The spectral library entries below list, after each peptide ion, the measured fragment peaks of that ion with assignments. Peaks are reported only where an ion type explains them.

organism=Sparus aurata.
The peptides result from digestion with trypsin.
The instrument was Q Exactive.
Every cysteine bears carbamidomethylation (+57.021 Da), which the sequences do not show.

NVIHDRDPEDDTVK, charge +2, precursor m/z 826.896
129.102	30	y1-H2O
130.086	32	y1-NH3
147.112	60	y1
186.123	48	a2
214.117	57	b2
246.180	36	y2
327.200	8	b3
332.107	8	internal DDT
347.227	34	y3
462.253	41	y4
577.279	13	y5
579.286	15	b5
596.271	12	b10^2
653.782	44	b11^2
663.796	12	y11^2
695.302	72	b12-H2O^2
704.307	74	b12^2
720.337	21	y12^2
744.835	12	b13-H2O^2
753.841	14	b13^2
754.340	14	b13^2 isotope
803.373	71	y7
817.887	24	p-H2O^2
818.384	53	p-NH3^2
833.387	8	b7-NH3
850.411	100	b7
1074.503	18	y9
1076.505	10	b9
1189.523	8	y10
1190.528	8	y10 isotope
1191.533	39	b10
1306.561	41	b11
1326.589	25	y11
1389.592	12	b12-H2O
1407.608	19	b12
1439.670	9	y12
1478.677	12	a13
1506.671	16	b13
Match confidence: confident

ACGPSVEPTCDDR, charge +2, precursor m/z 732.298
127.086	6	internal GP-CO
133.042	2	imm(C(cam))
155.081	7	internal GP
157.096	3	internal PS-CO
167.080	2	internal PS-H2O
175.118	17	y1
185.091	6	internal PS
187.106	2	internal SV
204.079	8	a2
218.058	3	internal CG
224.102	6	internal GPS-H2O
232.074	13	b2
242.112	7	internal GPS
266.148	4	internal PSV-H2O
284.159	3	internal PSV
289.095	8	b3
290.144	20	y2
315.110	3	internal CGP
341.180	3	internal GPSV
382.154	3	y6^2
405.171	3	y3
413.201	5	internal PSVE
455.168	3	b5-H2O
554.236	6	b6-H2O
565.200	3	y4
588.250	12	y10^2
616.760	4	y11^2
666.247	5	y5
683.280	3	b7-H2O
745.288	3	y6-H2O
746.275	3	y6-NH3
763.299	100	y6
874.330	11	y7-H2O
892.341	58	y7
991.409	19	y8
1060.428	2	y9-H2O
1078.441	15	y9
1175.491	16	y10
1214.505	2	y11-H2O
1232.515	33	y11
Match confidence: confident

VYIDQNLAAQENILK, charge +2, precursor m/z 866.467
129.102	43	y1-H2O
130.086	18	y1-NH3
136.075	100	imm(Y)
147.112	36	y1
201.122	14	internal ID-CO
228.133	11	internal NL
229.117	10	internal ID
235.143	88	a2
243.108	7	internal QN
244.090	16	internal DQ
249.158	14	internal YI-CO
260.195	17	y2
263.138	75	b2
277.153	8	internal YI
356.191	7	internal QNL
357.176	15	internal IDQ
358.134	16	internal DQN
376.222	10	b3
392.180	10	internal YID
471.218	13	internal IDQN
487.321	17	y4
491.249	7	b4
616.362	15	y5
716.323	8	b6-NH3
744.421	20	y6
815.459	39	y7
886.495	66	y8
999.579	25	y9
1113.621	25	y10
1224.657	10	y11-NH3
1241.683	7	y11
1339.688	7	y12-NH3
1356.707	40	y12
1469.794	10	y13
Match confidence: confident

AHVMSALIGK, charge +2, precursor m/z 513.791
72.081	60	imm(V)
84.081	28	imm(K-NH3)
86.097	100	imm(L/I)
104.053	6	imm(M)
110.071	59	imm(H)
129.102	32	y1-H2O
130.086	13	y1-NH3
147.112	28	y1
181.107	5	a2
186.123	4	y2-H2O
187.107	4	y2-NH3
204.133	16	y2
209.102	28	b2
308.170	7	b3
317.217	6	y3
719.409	4	y7
818.477	5	y8
Match confidence: confident